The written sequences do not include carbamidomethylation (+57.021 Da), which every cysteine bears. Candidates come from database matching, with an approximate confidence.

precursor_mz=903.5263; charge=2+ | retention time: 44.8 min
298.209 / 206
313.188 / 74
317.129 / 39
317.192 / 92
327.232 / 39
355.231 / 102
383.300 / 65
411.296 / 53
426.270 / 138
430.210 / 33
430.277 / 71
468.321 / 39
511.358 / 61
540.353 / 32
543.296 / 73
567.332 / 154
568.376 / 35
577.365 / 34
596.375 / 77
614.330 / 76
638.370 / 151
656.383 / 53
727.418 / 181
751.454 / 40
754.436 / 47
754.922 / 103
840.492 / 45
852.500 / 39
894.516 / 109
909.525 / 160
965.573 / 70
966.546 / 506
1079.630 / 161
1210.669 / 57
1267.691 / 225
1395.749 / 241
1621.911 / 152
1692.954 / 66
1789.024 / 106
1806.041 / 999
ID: IALIGAGMIGGTLAHIAAR - 0.99
Formula: C80H140N24O21S
Theoretical neutral mass: 1805.0346 Da
Precursor mass error: +1.9 ppm
Backbone bonds with an ion: 16 of 18
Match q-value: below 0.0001
Taxon: Caulobacter vibrioides
Neutral mass: 1805.038 Da
Order not shown by the fragments: A17-R19
Peak identities:
m/z 298.209: b3+
m/z 317.129: GAGM internal
m/z 317.192: y3+
m/z 355.231: ALIG internal
m/z 383.300: a4+
m/z 411.296: b4+
m/z 430.277: y4+
m/z 468.321: b5+
m/z 567.332: y5+
m/z 568.376: a7+
m/z 596.375: b7+
m/z 638.370: y6+
m/z 727.418: b8+
m/z 751.454: y7+
m/z 754.922: y16++
m/z 840.492: b9+
m/z 852.500: y8+
m/z 894.516: prec-H2O++
m/z 909.525: y9+
m/z 966.546: y10+
m/z 1079.630: y11+
m/z 1210.669: y12+
m/z 1267.691: y13+
m/z 1395.749: y15+
m/z 1621.911: y17+
m/z 1692.954: y18+
m/z 1806.041: prec+

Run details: The origin of the sample is Caulobacter vibrioides NA1000. Recorded for this sample: strain: NA1000; material: whole cells. Peptides were generated by digestion with trypsin. Spectra were acquired on timsTOF Pro.